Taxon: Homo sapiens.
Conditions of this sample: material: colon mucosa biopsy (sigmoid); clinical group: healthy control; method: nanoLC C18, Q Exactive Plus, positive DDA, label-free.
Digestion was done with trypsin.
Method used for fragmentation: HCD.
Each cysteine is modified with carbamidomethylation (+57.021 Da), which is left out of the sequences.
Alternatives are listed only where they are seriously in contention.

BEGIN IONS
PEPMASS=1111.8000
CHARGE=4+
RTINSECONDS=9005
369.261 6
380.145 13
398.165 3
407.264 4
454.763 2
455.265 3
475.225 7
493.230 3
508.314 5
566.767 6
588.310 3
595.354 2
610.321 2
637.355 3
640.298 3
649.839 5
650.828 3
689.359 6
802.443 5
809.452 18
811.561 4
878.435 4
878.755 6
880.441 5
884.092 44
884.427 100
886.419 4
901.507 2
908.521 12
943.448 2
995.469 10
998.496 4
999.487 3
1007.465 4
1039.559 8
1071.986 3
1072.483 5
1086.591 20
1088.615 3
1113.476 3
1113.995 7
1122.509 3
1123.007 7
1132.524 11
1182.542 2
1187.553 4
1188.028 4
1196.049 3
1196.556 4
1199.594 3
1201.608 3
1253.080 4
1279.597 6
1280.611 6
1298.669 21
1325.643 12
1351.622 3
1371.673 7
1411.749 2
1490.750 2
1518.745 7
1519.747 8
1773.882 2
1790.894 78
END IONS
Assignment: [+43.0058]-LCYVALDFEQEMVRAAASSSPERSYELPDGQVITIGNER, probability 0.90
PTMs: carbamylation on the N-terminus | Matched intensity: 32% | From protein: Beta-actin-like protein 2 (ACTBL2, Q562R1) | Organism: Homo sapiens | Measured neutral mass: 4443.171 Da | Residues the ladder does not order: L1-R23, S24-E26, G30-Q31, G36-R39
Peak annotations: [(380.15, "int SYE"), (398.17, "int PDGQ"), (475.23, "y4"), (493.23, "int SYEL"), (588.31, "y5"), (610.32, "int PDGQVI"), (649.84, "y12(2+)"), (689.36, "y6"), (802.44, "y7"), (901.51, "y8"), (1007.47, "b8-H2O"), (1086.59, "y10"), (1201.61, "y11"), (1298.67, "y12"), (1411.75, "y13"), (1773.88, "y16-NH3"), (1790.89, "y16")]